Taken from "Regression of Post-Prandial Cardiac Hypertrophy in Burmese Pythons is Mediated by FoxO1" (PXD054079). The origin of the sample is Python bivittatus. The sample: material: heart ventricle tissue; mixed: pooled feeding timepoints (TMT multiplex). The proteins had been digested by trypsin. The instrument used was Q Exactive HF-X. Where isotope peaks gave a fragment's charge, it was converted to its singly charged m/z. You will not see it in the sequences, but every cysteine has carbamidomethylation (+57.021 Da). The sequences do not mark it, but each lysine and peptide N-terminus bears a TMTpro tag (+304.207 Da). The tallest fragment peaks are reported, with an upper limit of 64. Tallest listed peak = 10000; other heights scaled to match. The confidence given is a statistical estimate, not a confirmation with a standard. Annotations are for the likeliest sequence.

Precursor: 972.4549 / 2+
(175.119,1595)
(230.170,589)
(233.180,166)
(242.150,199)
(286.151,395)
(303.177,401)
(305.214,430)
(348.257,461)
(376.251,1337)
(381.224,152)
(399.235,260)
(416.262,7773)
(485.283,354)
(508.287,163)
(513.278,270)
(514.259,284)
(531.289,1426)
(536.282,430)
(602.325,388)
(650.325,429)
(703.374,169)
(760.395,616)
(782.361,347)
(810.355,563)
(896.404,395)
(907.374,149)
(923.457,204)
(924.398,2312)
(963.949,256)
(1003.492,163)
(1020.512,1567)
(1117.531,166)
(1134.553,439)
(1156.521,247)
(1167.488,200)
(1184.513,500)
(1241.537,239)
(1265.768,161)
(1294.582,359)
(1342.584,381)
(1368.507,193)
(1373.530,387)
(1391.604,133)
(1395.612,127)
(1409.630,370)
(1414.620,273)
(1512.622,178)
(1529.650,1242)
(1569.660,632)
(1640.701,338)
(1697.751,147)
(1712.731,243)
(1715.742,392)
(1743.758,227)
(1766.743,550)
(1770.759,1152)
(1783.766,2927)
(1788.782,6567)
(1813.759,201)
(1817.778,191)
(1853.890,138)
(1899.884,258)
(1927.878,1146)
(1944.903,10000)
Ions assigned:
mz,ion
416.262,y3
924.398,b5
175.119,y1
1020.512,y9
531.289,y4
376.251,b1
760.395,y7
810.355,b4
1184.513,b7
348.257,a1
1134.553,y10
305.214,cleaved tag
536.282,b2
650.325,b3
303.177,y2
896.404,a5
286.151,y2-NH3
602.325,y5
1342.584,b9
1294.582,y11
782.361,a4
514.259,y4-NH3
513.278,y4-H2O
399.235,y3-NH3
963.949,precursor-NH3^2
1156.521,a7
1241.537,b8
923.457,y8
1167.488,b7-NH3
242.150,int LQ
703.374,y6
1117.531,y10-NH3
508.287,a2
1003.492,y9-NH3
907.374,b5-NH3
1391.604,y12-NH3
1395.612,b10-H2O
Proposed peptide: ACNCNPYGTAN[+0.9840]LQR (prob. 99%)
PTMs: deamidation on N11
Calculated monoisotopic mass: 1942.8950 Da
Matched intensity: 47%
Source protein: Laminin subunit gamma-1 (LAMC1, A0A9F2N4C2)